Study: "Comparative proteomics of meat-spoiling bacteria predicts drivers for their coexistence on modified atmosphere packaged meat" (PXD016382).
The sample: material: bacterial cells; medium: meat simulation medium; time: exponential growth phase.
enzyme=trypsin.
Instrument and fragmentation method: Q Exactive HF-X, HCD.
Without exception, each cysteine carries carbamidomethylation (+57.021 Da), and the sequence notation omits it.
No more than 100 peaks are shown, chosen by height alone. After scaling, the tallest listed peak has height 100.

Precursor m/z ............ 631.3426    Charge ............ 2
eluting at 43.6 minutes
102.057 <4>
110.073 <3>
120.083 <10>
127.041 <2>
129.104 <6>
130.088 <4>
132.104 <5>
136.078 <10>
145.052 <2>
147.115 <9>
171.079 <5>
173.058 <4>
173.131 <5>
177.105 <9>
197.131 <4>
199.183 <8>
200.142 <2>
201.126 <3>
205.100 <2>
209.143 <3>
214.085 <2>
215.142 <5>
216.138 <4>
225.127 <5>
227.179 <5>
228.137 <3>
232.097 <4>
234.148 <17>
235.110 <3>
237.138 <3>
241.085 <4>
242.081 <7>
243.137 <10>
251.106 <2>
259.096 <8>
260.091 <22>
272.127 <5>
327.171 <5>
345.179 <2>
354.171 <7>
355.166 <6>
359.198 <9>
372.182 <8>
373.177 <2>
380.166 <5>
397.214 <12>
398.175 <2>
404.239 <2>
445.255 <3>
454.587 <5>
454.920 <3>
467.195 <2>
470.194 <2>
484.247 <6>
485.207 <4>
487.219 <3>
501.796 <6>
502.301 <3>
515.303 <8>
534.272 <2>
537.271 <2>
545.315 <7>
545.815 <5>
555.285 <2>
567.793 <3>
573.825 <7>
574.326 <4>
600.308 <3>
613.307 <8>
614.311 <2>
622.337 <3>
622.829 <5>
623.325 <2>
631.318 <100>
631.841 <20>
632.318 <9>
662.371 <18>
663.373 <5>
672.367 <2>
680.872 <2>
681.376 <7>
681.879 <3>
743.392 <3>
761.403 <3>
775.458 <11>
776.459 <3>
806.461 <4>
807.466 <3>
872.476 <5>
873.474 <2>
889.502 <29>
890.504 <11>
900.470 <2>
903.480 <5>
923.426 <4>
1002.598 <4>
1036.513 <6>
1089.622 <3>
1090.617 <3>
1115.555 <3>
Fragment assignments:
147.115  y1
359.198  y3
515.303  y4
662.371  y5
775.458  y6
889.502  y7
445.255  y7++
501.796  y8++
1089.622  y9
545.315  y9++
573.825  y10++
173.058  b2
260.091  b3
373.177  b4
487.219  b5
600.308  b6
903.480  b8
1115.555  b10
129.104  y1-H2O
130.088  y1-NH3
872.476  y7-NH3
242.081  b3-H2O
355.166  b4-H2O
470.194  b5-NH3
232.097  a3
345.179  a4
622.337  precursor-H2O++
622.829  precursor-NH3++
173.131  internal SI-CO
200.142  internal IN-CO
201.126  internal SI
228.137  internal IN
120.083  imm(F)
502.301  y8++ iso1
545.815  y9++ iso1
574.326  y10++ iso1
623.325  precursor-NH3++ iso1
663.373  y5 iso1
776.459  y6 iso1
873.474  y7-NH3 iso1
890.504  y7 iso1
1090.617  y9 iso1
Putative peptide: DGSINLFRPDK - 99%
Formula: C55H88N16O18 | Calculated monoisotopic mass: 1260.6463 Da | Mass error: +19.3 ppm | Share of listed intensity explained: 40% | Backbone bonds with an ion: 9 of 10 | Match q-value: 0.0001 | From protein: Branched-chain-amino-acid aminotransferase (ilvE, A0A1D2K8Z0) | Taxon: Brochothrix thermosphacta | Measured neutral mass: 1260.671 Da